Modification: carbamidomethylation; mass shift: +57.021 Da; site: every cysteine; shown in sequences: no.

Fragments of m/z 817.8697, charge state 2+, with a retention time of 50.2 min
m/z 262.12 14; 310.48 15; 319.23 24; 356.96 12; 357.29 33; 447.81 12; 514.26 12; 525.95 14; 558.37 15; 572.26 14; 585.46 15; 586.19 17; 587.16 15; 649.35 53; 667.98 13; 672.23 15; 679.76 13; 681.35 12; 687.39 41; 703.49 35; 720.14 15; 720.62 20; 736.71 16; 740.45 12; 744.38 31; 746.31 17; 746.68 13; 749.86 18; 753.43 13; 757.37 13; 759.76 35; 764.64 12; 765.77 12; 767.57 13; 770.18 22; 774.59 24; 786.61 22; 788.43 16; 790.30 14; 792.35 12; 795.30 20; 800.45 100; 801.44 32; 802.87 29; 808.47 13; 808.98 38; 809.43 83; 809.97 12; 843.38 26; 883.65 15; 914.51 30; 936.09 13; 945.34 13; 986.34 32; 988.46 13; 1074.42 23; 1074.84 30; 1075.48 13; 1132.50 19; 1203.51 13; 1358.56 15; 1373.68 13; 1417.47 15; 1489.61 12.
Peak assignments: 649.35 -> y6 | 786.61 -> y7 +H | 843.38 -> y8 +G | 914.51 -> y9 +A | 1074.84 -> y10 +C | 1203.51 -> y11 +E | 1373.68 -> y13 +GL | 687.39 -> y13++ | 744.38 -> y14++ +N | 262.12 -> b2 +FN | 319.23 -> b3 +G | 792.35 -> b7 | 986.34 -> b9 +GH | 1417.47 -> b13 | 703.49 -> b6-H2O | 808.98 -> parent-H2O++
Potential peptides:
#1 FNGLECAGHGTCIAK [confident]
Elemental formula: C68H107N21O22S2
Mass error: -5.7 ppm
Intensity explained: 31%
Bonds covered: 10 of 14
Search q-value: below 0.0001
From protein: EGF-like domain-containing protein (AB1Y20_006974, A0AB34IZL3)
Protein positions: 32-46
Neutral mass: 1633.725 Da
Order taken from the database: G10-I13, A14-K15

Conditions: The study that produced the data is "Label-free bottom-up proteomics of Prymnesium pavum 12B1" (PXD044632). This sample is of Prymnesium parvum origin. Conditions of this sample: strain: 12B1; material: lyophilized cell pellet; extract: tryptic peptides (urea/SDS lysate). Proteins were digested with trypsin. Data were collected with CID fragmentation on Orbitrap Fusion. The fragment scans are low resolution (about ±0.5 m/z).